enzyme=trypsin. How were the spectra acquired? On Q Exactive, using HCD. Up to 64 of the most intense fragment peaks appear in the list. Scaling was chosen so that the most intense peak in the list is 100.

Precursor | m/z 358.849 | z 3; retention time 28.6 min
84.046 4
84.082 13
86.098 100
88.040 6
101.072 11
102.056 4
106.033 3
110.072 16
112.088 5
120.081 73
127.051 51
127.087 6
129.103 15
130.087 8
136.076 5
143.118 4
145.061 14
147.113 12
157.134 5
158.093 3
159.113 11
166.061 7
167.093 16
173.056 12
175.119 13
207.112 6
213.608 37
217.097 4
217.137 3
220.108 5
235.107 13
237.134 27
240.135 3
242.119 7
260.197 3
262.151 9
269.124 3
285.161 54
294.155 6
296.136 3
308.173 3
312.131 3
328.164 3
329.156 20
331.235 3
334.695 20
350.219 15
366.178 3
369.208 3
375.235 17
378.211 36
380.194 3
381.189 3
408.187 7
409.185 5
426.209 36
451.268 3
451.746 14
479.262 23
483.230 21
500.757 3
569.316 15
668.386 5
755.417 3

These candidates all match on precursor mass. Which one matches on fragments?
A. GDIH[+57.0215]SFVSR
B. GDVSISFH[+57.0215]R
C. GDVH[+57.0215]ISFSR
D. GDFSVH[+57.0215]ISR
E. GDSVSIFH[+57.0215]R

Candidate D.

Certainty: 90%
Annotated peaks:
- 86.098: Imm-L/I
- 88.040: Imm-D
- 110.072: Imm-H
- 112.088: Imm-R-NH3
- 120.081: Imm-F
- 145.061: a2
- 158.093: y1-NH3
- 173.056: b2
- 175.119: y1
- 207.112: int(FS-CO)
- 217.097: int(FS-H2O)
- 235.107: int(FS)
- 262.151: y2
- 285.161: y4(2+)
- 294.155: int(VH[+57.0215])
- 308.173: int(H[+57.0215]I)
- 334.695: y5(2+)
- 369.208: y6-H2O(2+)
- 375.235: y3
- 378.211: y6(2+)
- 381.189: int(SVH[+57.0215])
- 451.746: y7(2+)
- 569.316: y4
- 668.386: y5
- 755.417: y6